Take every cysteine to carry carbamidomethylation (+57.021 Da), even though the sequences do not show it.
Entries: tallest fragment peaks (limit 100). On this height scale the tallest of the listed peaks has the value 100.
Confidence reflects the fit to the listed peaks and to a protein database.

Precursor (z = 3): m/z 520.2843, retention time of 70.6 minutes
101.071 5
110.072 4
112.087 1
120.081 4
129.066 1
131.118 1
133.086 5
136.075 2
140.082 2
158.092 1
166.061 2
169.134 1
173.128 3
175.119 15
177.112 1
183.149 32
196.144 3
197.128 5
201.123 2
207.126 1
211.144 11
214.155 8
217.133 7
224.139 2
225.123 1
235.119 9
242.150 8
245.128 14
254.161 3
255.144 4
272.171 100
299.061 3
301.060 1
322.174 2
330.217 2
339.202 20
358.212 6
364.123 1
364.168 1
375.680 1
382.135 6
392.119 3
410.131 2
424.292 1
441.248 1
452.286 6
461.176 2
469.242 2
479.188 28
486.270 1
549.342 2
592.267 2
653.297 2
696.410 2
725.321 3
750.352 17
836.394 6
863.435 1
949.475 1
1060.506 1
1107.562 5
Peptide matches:
1. PIQLPFIPHEDPR: 99%
Monoisotopic mass: 1557.8304 Da
Error: +0.5 ppm
Share of listed intensity explained: 85%
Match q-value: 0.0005
Measured neutral mass: 1557.831 Da
Order not fixed by the main ion series: P1-I2, H9-D11
Assigned peaks: 175.12 y_1 | 272.17 y_2 | 653.30 y_5 | 750.35 y_6 | 375.68 y_6(2+) | 863.44 y_7 | 1107.56 y_9 | 211.14 b_2 | 339.20 b_3 | 452.29 b_4 | 549.34 b_5 | 696.41 b_6 | 158.09 y_1-NH3 | 254.16 y_2-H2O | 255.14 y_2-NH3 | 322.17 b_3-NH3 | 183.15 a_2 | 424.29 a_4 | 207.13 PH-CO internal | 214.16 IQ-CO internal | 217.13 PF-CO internal | 235.12 PH internal | 242.15 IQ internal | 245.13 PF internal | 358.21 LPF internal | 364.12 HED-H2O internal | 382.14 HED internal | 479.19 PHED internal | 486.27 QLPF internal | 101.07 imm. Q | 110.07 imm. H | 112.09 imm. R-NH3 | 120.08 imm. F

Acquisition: Protease: trypsin. The instrument was Q Exactive HF, and the fragmentation method was HCD.